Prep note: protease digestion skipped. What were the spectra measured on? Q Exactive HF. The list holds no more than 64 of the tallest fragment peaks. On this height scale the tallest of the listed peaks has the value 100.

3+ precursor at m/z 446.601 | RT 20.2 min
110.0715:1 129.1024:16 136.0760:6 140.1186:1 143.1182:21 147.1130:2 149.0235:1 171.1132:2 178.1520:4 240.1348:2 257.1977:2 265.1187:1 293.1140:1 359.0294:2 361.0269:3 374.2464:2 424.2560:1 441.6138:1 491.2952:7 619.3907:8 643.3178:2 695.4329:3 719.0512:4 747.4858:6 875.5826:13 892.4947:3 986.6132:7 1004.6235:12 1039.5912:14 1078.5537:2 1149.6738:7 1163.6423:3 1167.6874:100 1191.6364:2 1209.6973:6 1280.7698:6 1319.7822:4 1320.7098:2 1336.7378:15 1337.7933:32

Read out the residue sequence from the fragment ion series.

The precursor appears at m/z 446.601 with charge 3+; its neutral mass is 1336.781 Da.

Take water plus a proton (19.018) as the start and read the y series from the C-terminus:
y1 147.1130: +128.0952 = K
y? 491.2952: +344.1822 = an unresolved gap
y? 619.3907: +128.0955 = K
y? 747.4858: +128.0951 = K
y? 875.5826: +128.0968 = K
y? 1004.6235: +129.0409 = E
y? 1167.6874: +163.0639 = Y
y? 1280.7698: +113.0824 = L/I
Step from the last y ion to MH+: 57.02 = G

Combined: GLYEKKK(344.1822 Da)K. These steps give only the mass of each gap. L stands for leucine or isoleucine, which have the same mass.

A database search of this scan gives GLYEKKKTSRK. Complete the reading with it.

344.1822: TSR, 344.181 by calculation
The peptide's calculated mass is 1336.783 Da.

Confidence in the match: 99%
Annotated peaks: y1 at 147.1130, y4 at 491.2952, y5 at 619.3907, y6 at 747.4858, y6²⁺ at 374.2464, y7 at 875.5826, y8 at 1004.6235, y9 at 1167.6874, y10 at 1280.7698, b2 at 171.1132, b7²⁺ at 424.2560, y1-H2O at 129.1024, y8-H2O at 986.6132, y9-H2O at 1149.6738, a2 at 143.1182, precursor at 1337.7933, internal KK at 257.1977, internal YE-CO at 265.1187, internal YE at 293.1140, Y immonium at 136.0760